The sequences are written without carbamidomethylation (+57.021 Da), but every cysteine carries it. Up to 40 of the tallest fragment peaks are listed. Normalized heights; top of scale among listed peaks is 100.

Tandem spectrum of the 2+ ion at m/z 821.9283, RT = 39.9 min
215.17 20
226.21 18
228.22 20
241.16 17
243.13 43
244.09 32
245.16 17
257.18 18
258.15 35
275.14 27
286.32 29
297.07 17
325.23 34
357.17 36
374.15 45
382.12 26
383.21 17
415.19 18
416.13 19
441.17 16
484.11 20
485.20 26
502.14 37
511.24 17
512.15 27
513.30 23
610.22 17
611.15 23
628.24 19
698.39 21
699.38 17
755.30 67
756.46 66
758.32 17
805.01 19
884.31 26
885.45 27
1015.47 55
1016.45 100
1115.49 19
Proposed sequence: TALENVMEGPVQVQK (confidence 99%)
Mods: none
Precursor mass error: +1.5 ppm
Explained intensity: 49%
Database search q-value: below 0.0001
Protein match: L-cystine import ATP-binding protein TcyC (tcyC, P39456)
Organism: Bacillus subtilis
Neutral mass: 1641.842 Da
Stretches of unproven order: T1-L3, N5-V6, P10-V11, Q14-K15
Peak assignments: {"257.18": "y2-H2O+", "258.15": "a3+", "275.14": "y2+", "286.32": "b3+", "357.17": "y3-NH3+", "374.15": "y3+", "415.19": "b4+", "484.11": "y4-H2O+", "485.20": "y4-NH3+", "502.14": "y4+", "511.24": "b5-H2O+", "512.15": "b5-NH3+", "610.22": "b6-H2O+", "611.15": "b6-NH3+", "628.24": "b6+", "698.39": "y6+", "755.30": "y7+", "884.31": "y8+", "1015.47": "y9+"}

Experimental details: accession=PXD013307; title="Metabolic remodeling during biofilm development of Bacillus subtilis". The sample comes from Bacillus subtilis subsp. subtilis NCIB 3610 = ATCC 6051 = DSM 10. Sample conditions: strain: NCIB 3610; material: pellicle biofilm cells; time: 28 h. Digestion protease: trypsin. For these spectra the fragmentation method was HCD. Low-resolution MS/MS; allow 0.5 m/z on fragment masses.